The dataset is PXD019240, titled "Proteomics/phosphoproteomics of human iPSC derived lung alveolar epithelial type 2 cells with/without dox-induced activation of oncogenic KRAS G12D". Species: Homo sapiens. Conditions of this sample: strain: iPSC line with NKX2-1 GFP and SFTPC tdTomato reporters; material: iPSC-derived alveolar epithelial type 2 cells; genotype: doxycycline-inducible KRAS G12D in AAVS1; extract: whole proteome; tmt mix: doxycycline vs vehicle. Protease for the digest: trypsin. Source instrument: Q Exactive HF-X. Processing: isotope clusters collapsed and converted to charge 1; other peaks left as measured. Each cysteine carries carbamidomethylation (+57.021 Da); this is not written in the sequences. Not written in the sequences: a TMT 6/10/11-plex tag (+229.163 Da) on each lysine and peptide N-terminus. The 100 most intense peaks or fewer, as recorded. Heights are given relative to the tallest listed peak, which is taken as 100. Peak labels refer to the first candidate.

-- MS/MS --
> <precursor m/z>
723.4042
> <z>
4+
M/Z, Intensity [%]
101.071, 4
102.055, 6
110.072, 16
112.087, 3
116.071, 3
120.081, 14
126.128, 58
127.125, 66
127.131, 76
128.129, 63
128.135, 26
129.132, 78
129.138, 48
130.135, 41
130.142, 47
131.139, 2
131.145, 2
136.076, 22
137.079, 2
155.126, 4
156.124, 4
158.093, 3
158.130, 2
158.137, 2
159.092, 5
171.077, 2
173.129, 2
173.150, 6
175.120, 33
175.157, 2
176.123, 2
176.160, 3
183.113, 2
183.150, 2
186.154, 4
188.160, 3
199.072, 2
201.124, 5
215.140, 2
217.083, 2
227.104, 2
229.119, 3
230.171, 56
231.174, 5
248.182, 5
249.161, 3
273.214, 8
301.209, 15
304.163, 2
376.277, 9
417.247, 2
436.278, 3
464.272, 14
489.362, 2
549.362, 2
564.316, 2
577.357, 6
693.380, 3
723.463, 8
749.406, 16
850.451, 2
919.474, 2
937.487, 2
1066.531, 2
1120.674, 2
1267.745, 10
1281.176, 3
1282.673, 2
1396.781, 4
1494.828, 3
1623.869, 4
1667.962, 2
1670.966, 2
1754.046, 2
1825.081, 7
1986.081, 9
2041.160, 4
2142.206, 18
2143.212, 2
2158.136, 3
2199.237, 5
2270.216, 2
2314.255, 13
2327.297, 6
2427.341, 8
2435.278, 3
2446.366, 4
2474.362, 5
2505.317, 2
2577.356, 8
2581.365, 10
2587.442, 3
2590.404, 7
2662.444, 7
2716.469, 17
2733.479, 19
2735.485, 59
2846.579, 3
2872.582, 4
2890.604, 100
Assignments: p at 2890.604, tag reporter at 129.132, tag reporter at 127.131, tag reporter at 127.125, tag reporter at 128.129, tag reporter at 126.128, tag ion at 230.171, tag reporter at 129.138, tag reporter at 130.142, tag reporter at 130.135, y1 at 175.120, tag reporter at 128.135, imm. Y at 136.076, y14 at 2142.206, b18 at 2716.469, b5 at 749.406, b1 at 301.209, imm. F at 120.081, b2 at 464.272, y16 at 2314.255, y8 at 1267.745, y17 at 2427.341, a1 at 273.214, y18 at 2590.404, y11 at 1825.081, b15 at 2327.297, imm. E at 102.055, b3 at 577.357, tag ion 13C at 231.174, b16 at 2474.362, b14 at 2199.237, b11 at 1623.869, a16 at 2446.366, y9 at 1396.781, imm. Q at 101.071, y13 at 2041.160, imm. R-NH3 at 112.087, a2 at 436.278, y1-NH3 at 158.093, b17 at 2587.442, b10 at 1494.828, y7 at 1120.674, y4 at 564.316, b6 at 850.451, y14 13C at 2143.212, b7-H2O at 919.474, tag reporter at 131.145, tag reporter at 131.139, y1 13C at 176.123, a3 at 549.362, b8 at 1066.531, b7 at 937.487, y2 at 304.163, y3 at 417.247, imm. Y 13C at 137.079, y10 at 1754.046
Top candidate: AYLGDTSEAKEFAKQFLER (very strong)
PTMs: only the fixed ones; Chemical formula: C123[13C]12H211N28[15N]3O38; Calculated monoisotopic mass: 2889.5845 Da; Precursor error: +1.1 ppm; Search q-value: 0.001; Measured neutral mass: 2889.588 Da; Residues whose order the peaks leave open: G4-D5, A13-K14